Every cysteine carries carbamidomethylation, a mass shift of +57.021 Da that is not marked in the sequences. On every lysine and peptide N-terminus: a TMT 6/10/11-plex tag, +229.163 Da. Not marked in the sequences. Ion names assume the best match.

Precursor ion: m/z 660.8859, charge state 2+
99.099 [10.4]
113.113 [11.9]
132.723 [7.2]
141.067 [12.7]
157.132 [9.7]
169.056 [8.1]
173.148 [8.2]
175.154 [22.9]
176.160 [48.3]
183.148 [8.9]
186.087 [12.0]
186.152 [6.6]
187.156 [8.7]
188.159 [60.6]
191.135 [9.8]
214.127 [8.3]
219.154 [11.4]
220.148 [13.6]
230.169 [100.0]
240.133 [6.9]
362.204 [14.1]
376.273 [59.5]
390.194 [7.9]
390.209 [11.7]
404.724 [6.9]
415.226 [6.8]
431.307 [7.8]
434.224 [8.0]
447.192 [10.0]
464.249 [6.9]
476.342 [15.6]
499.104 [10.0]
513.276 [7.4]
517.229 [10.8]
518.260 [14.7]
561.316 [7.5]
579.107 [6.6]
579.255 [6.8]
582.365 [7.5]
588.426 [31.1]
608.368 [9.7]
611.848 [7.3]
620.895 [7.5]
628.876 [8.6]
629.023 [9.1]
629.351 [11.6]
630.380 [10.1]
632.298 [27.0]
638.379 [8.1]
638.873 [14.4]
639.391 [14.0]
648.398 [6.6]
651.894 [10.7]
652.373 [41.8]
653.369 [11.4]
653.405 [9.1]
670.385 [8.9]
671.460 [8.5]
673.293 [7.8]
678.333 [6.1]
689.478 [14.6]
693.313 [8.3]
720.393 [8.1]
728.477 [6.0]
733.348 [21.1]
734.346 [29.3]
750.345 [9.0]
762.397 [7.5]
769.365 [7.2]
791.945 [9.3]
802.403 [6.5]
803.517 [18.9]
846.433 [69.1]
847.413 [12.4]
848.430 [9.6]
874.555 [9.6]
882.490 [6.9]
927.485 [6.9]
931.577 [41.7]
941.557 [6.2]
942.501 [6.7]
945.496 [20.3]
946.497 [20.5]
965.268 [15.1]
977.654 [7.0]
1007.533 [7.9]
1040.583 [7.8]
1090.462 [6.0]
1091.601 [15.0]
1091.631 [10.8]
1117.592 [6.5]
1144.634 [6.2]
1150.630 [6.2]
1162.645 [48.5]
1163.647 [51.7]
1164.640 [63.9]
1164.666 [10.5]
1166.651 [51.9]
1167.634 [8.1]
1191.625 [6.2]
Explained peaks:
* 230.169 = whole tag
* 846.433 = b6
* 376.273 = y1
* 652.373 = parent-NH3²⁺
* 931.577 = y7
* 588.426 = y3
* 632.298 = b4
* 733.348 = b5
* 946.497 = b7 M+1
* 945.496 = b7
* 803.517 = y5
* 518.260 = b3
* 689.478 = y4
* 362.204 = a1
* 651.894 = parent-H2O²⁺
* 874.555 = y6
* 671.460 = y4-H2O
* 390.194 = b1
* 927.485 = b7-H2O
Proposed sequence: CGANTLVK
How sure: 0.99
Modified residues: only the fixed ones
Chemical formula: C51[13C]8H103N13[15N]2O16S
Monoisotopic mass: 1319.7637 Da
Share of listed intensity explained: 34%
Cleavages seen: 7 of 7
Source protein: phosphoribosylanthranilate isomerase (HaLaN_10813, A0A699Z5Y8)
Residues the ladder does not order: none

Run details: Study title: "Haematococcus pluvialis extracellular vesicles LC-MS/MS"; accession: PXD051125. The sample: organism: Haematococcus pluvialis; material: extracellular vesicles from culture medium; treatment: high light (350 µmol/m2/s) and sodium acetate (45 mM) stress; extract: exosome protein extraction kit, tryptic peptides; method: TMT labelling, HPLC fractionation, LC-MS/MS. The peptides come from proteins digested with trypsin.